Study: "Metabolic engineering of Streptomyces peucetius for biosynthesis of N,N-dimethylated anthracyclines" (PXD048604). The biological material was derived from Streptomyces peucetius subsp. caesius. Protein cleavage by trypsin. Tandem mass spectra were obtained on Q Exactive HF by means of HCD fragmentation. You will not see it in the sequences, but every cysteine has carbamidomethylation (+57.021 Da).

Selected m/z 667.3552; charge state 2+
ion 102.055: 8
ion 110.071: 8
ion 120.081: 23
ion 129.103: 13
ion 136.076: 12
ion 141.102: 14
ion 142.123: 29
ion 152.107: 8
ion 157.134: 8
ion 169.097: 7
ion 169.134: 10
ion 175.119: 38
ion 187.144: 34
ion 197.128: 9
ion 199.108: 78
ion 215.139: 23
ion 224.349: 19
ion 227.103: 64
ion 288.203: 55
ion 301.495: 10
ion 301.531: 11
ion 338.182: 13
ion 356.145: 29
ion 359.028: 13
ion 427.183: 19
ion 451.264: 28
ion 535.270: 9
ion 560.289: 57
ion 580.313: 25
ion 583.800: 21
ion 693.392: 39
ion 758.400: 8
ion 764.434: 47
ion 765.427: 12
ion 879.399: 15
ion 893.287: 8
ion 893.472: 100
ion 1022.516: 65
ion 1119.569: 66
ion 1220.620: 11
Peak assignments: 175.119 = y1, 338.182 = y2, 451.264 = y3, 580.313 = y4, 693.392 = y5, 764.434 = y6, 893.472 = y7, 1022.516 = y8, 1119.569 = y9, 560.289 = y9²⁺, 1220.620 = y10, 215.139 = b2, 197.128 = b2-H2O, 187.144 = a2, 199.108 = internal-TP, 227.103 = internal-PE, 356.145 = internal-PEE, 427.183 = internal-PEEA, 102.055 = E immonium, 136.076 = Y immonium
Sequences that fit:
- ITPEEALELYR | high, 99%
Error: +2.5 ppm; Matched intensity: 72%; Backbone bonds with an ion: 10 of 10; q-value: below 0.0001; Neutral mass: 1332.696 Da; Order not fixed by the main ion series: none